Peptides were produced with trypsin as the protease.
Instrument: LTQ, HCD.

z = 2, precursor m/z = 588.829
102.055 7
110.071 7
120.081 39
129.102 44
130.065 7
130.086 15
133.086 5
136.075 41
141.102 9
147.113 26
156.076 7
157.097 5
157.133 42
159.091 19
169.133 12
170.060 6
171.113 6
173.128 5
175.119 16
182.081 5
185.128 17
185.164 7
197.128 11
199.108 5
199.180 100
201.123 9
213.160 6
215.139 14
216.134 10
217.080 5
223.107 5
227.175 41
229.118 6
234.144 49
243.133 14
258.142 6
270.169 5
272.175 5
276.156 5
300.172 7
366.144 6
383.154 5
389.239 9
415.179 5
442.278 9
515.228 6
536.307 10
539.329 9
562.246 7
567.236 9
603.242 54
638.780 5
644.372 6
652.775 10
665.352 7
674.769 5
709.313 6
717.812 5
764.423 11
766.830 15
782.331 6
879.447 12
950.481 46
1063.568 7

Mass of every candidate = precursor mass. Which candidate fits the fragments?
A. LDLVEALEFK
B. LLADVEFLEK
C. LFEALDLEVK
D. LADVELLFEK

B, which is LLADVEFLEK. Matched fragment ions of the b and y series: 4 for A, 10 for B, 2 for C and 5 for D.

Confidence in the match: near certain
Peaks accounted for: 102.06: Imm-E; 120.08: Imm-F; 129.10: y1-H2O; 130.09: y1-NH3; 147.11: y1; 199.18: a2; 227.18: b2; 258.14: y2-H2O; 276.16: y2; 389.24: y3; 536.31: y4; 665.35: y5; 764.42: y6; 879.45: y7; 950.48: y8; 1063.57: y9